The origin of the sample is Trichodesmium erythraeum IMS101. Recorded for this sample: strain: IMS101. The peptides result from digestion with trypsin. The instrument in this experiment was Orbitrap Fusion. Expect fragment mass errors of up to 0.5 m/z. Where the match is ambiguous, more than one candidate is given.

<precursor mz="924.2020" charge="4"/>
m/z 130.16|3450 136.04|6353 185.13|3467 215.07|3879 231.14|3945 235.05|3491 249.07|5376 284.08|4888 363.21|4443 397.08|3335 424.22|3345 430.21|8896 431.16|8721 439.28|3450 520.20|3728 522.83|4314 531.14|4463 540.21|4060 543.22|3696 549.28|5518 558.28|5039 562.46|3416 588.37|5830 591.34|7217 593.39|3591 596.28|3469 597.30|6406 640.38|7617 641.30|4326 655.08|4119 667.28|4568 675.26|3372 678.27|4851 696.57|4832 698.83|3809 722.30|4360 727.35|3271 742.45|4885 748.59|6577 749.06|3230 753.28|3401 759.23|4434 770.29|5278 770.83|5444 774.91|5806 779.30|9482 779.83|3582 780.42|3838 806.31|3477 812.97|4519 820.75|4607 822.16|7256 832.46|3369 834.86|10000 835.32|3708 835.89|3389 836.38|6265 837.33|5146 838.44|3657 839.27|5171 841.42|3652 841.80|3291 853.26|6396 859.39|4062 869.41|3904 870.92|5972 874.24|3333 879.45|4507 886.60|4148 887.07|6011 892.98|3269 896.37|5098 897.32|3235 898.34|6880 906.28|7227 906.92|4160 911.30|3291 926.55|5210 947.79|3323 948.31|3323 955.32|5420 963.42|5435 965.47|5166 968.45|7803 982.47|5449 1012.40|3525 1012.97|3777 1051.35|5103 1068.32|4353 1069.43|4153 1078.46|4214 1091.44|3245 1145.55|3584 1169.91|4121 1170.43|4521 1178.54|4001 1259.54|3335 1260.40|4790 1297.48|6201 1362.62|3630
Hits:
1. KLTLHDQELNYDSLVIATGVSHNYFGNDWSEK | almost certain, 99%
Monoisotopic mass: 3692.7747 Da
Share of listed intensity explained: 13%
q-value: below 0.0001
Protein: NADH:ubiquinone reductase (non-electrogenic) (Tery_2062, Q113M1)
Protein positions: 99-130
Protein's organism: Trichodesmium erythraeum
Measured neutral mass: 3692.779 Da
Fragment ions:
906.28 y16^2
136.04 Imm-Y
836.38 b7
549.28 y4
982.47 y8
965.47 b8
363.21 y3
1078.46 b9
835.32 y7
593.39 b5
1145.55 y9
1012.40 y18^2
1259.54 y10